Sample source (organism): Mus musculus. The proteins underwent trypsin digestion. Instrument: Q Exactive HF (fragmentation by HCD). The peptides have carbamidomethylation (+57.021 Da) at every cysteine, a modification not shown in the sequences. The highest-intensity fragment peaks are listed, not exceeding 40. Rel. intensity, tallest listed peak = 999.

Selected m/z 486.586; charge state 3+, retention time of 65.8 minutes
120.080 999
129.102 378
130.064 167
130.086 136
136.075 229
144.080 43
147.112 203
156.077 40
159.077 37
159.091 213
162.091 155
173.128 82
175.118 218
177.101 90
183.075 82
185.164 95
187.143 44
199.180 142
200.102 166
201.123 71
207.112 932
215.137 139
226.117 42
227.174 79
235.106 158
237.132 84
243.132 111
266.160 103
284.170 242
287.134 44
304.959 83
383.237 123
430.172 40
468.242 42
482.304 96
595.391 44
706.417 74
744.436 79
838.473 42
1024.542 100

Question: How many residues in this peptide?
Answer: It contains 12 residues.

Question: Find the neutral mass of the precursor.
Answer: 1456.736 Da, which is the difference m/z − 1.00728 multiplied by 3.

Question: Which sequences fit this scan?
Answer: SFAQWDQLVVHK
Certainty: 99%
Next best: none

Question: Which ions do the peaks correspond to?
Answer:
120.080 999 imm. F
129.102 378 y1-H2O
130.064 167 none
130.086 136 y1-NH3
136.075 229 none
144.080 43 none
147.112 203 y1
156.077 40 none
159.077 37 none
159.091 213 imm. W
162.091 155 none
173.128 82 none
175.118 218 none
177.101 90 none
183.075 82 none
185.164 95 none
187.143 44 none
199.180 142 none
200.102 166 internal AQ
201.123 71 none
207.112 932 a2
215.137 139 none
226.117 42 none
227.174 79 none
235.106 158 b2
237.132 84 internal VH
243.132 111 none
266.160 103 y2-H2O
284.170 242 y2
287.134 44 none
304.959 83 none
383.237 123 y3
430.172 40 internal QWD
468.242 42 none
482.304 96 y4
595.391 44 y5
706.417 74 y6-NH3
744.436 79 none
838.473 42 y7
1024.542 100 y8

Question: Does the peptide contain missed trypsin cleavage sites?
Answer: No site was missed.

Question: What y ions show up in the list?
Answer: y1, y2, y3, y4, y5, y7 and y8.

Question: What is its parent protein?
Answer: DNA-binding protein REPIN1 (Repin1, Q5U4E2), residues 180 to 191.